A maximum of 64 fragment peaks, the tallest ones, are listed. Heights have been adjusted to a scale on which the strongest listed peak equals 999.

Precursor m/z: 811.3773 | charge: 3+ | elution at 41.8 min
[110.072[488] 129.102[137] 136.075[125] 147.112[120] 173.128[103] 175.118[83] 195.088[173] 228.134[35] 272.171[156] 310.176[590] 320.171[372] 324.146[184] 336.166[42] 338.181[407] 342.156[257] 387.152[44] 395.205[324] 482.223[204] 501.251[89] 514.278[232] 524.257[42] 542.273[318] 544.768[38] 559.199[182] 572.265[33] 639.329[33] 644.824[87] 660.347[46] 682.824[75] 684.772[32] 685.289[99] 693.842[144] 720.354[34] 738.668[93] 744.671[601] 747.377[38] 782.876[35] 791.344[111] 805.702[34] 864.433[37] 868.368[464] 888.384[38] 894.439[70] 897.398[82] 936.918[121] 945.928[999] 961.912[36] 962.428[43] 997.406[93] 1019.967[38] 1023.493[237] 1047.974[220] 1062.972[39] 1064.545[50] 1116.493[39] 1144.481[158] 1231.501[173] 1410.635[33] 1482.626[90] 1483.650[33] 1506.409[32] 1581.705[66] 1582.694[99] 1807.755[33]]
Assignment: SIHGFPPTLGGHSFEPSSDGDYK
Confidence: 0.99
Other possibilities: none in contention
Monoisotopic mass: 2431.1081 Da | Error: +0.8 ppm | Protein match: Homeobox protein aristaless-like 3 (ALX3, O95076) | Residues: 299-321 | Residues whose order the peaks leave open: S1-I2, P7-L9, P16-D19, G20-D21
Peak annotations:
110.072	Imm-H
129.102	y1-H2O
136.075	Imm-Y
147.112	y1
173.128	a2
195.088	int(HG)
228.134	int(LGG)
310.176	y2
320.171	b6(2+)
338.181	b3
342.156	int(HGF)
387.152	int(PSSD)
395.205	b4
482.223	y4
514.278	a5
524.257	b5-H2O
542.273	b5
559.199	int(PSSDGD)
639.329	b6
644.824	b13(2+)
744.671	y21(3+)
782.876	b15(2+)
805.702	parent-NH3(3+)
868.368	y8
888.384	y17-H2O(2+)
897.398	y17(2+)
936.918	y18-H2O(2+)
945.928	y18(2+)
997.406	y9
1047.974	y20(2+)
1064.545	b11
1116.493	y21(2+)
1144.481	y10
1231.501	y11
1482.626	y14

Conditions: Sample species: Homo sapiens. Ions fragmented via HCD.